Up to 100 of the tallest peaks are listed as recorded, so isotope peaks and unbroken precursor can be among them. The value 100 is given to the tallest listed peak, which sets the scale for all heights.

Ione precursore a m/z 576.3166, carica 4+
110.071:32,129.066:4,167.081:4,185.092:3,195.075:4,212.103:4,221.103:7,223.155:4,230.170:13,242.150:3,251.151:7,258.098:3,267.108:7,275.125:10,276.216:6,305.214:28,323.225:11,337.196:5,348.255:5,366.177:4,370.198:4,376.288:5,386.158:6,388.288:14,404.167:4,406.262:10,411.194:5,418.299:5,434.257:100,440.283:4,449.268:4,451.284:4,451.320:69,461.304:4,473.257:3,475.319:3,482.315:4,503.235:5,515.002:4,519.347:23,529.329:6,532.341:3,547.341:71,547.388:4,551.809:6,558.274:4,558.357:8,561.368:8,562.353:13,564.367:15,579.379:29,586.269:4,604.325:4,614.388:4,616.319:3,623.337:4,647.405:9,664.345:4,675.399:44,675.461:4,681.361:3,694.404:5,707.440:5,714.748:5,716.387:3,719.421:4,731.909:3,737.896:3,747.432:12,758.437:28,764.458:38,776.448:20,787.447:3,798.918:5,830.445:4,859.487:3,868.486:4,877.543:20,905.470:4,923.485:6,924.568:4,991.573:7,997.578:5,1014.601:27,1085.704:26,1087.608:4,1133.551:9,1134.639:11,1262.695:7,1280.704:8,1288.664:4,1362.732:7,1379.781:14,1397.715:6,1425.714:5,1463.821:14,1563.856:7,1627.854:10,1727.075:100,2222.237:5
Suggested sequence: [TMTpro]-ELQTM[Oxidation]VEHHLGQQK[TMTpro]
Confidence in the match: 0.99
Close rivals: -
Error: -1.0 ppm
Share of listed intensity explained: 64%
Backbone bonds with an ion: 12 of 13
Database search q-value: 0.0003
Source protein: Protein phosphatase 1 regulatory subunit 1A (Ppp1r1a, Q9ERT9)
Protein positions: 83-96
Taxon: Mus musculus
Residues whose order the peaks leave open: E7-H8
Fragment annotation: b1 434.26, b2 547.34, y1 451.32, b3 675.40, y4 764.46, immonium H 110.07, y2 579.38, b4-H2O 758.44, cleaved tag 305.21, y6 1014.60, a2 519.35, y5 877.54, b4 776.45, y9 1379.78, y2-NH3 562.35, y4-NH3 747.43, y7-NH3 1134.64, a1 406.26, y11 1627.85, int. HH 275.13, a3 647.41, y8 1280.70, y2-H2O 561.37, y11-CH4SO 1563.86, int. HL 251.15, int. EH 267.11, y8-H2O 1262.70, b2-H2O 529.33, b5 923.49, a9 1397.72, int. EHH-H2O 386.16, y3 707.44, b9 1425.71, int. VEHH 503.24, y6-NH3 997.58, int. EHH 404.17, int. HL-CO 223.16, b5-H2O 905.47, int. VEH 366.18, b8 1288.66, b5-CH4SO 859.49, int. LQ 242.15

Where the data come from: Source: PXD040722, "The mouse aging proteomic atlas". Taxonomy: Mus musculus. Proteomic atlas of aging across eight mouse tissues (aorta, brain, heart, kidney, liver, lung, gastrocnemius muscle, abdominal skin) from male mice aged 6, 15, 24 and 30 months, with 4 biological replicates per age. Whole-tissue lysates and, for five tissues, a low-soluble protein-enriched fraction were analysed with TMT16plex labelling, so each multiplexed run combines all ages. Sample conditions: strain: C57BL/6J; genotype: wild type; mixed in run: ages 6, 15, 24 and 30 months. Protein cleavage by trypsin. Acquired on Orbitrap Fusion Lumos.